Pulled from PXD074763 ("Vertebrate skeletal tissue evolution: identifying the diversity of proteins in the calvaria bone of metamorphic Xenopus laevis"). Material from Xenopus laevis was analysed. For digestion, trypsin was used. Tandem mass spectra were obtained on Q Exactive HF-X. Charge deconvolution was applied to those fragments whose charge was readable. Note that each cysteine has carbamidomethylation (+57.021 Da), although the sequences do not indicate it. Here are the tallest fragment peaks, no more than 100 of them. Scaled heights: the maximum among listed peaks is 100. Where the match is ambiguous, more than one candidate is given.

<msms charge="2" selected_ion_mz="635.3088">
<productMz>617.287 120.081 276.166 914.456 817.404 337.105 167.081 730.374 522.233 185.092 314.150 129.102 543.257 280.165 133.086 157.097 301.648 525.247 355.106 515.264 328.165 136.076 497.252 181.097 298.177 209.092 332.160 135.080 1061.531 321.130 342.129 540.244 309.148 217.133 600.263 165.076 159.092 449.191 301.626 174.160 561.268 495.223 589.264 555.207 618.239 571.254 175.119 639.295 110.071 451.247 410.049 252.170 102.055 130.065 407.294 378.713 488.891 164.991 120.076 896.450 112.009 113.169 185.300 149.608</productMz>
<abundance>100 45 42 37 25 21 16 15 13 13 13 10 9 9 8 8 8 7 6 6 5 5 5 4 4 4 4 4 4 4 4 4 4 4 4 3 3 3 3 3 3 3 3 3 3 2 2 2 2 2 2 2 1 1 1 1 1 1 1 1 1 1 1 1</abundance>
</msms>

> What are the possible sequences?
[Gln->pyro-Glu]-QPFPSLPEDTR
Estimated confidence: 99%

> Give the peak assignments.
175.12 y1 | 276.17 y2 | 617.29 y5 | 309.15 y5^2+ | 730.37 y6 | 817.40 y7 | 914.46 y8 | 1061.53 y9 | 209.09 b2 | 540.24 b5 | 600.26 y5-17 | 896.45 y8-18 | 522.23 b5-18 | 181.10 a2 | 328.17 a3 | 157.10 internal PS-28 | 167.08 internal PS-18 | 185.09 internal PS | 280.17 internal PSL-18 | 298.18 internal PSL | 314.15 internal FPS-18 | 332.16 internal FPS | 342.13 internal PED | 639.30 internal PSLPED | 102.06 immonium E | 120.08 immonium F

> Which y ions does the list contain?
y1, y2, y5, y6, y7, y8 and y9.

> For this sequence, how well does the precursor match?
Since the calculated m/z is 635.3091, the error works out to -0.5 ppm.

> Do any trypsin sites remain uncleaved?
No site was missed.

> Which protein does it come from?
Protein NDNF (ndnf, Q6GNK9), residues 443 to 453 (other genes whose proteins hold it: 2).